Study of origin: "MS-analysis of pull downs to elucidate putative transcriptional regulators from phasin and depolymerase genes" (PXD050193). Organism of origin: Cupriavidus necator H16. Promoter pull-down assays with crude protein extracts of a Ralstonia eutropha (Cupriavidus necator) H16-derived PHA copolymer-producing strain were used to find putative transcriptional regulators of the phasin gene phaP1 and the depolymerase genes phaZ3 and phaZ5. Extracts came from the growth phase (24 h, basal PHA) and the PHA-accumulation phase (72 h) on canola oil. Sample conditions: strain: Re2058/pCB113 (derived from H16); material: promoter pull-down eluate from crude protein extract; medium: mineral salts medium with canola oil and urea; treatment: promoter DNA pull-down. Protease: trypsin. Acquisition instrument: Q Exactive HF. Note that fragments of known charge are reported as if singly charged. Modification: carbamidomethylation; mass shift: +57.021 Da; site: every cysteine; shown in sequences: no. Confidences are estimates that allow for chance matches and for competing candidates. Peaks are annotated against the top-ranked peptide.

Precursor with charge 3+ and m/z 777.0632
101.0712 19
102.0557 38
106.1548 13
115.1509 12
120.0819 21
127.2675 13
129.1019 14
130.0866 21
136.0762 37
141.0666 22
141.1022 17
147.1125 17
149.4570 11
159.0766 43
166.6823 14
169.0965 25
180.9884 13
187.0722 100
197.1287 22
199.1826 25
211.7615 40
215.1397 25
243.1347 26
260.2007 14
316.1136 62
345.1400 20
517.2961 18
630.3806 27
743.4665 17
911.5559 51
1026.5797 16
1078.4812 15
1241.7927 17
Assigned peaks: {"187.07": "b2", "316.11": "b3", "911.56": "y8", "159.08": "a2", "102.06": "imm E", "630.38": "y5", "243.13": "internal-EI", "169.10": "internal-PA", "215.14": "internal-IT", "197.13": "internal-IT-H2O", "130.09": "y1-NH3", "345.14": "internal-TQD", "101.07": "imm Q", "517.30": "y4", "743.47": "y6", "141.10": "internal-PA-CO", "147.11": "y1", "129.10": "y1-H2O"}
Peptide call: GEEITQDTSTLENPAILEQLK, 90%
PTMs: none
Molecular formula: C99H165N25O39
Theoretical neutral mass: 2328.1697 Da
Explained intensity: 67%
Bond coverage: 7 of 20
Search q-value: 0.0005
Protein's organism: Cupriavidus necator
Residues whose order the peaks leave open: G1-E2, I4-N13, P14-A15, E18-L20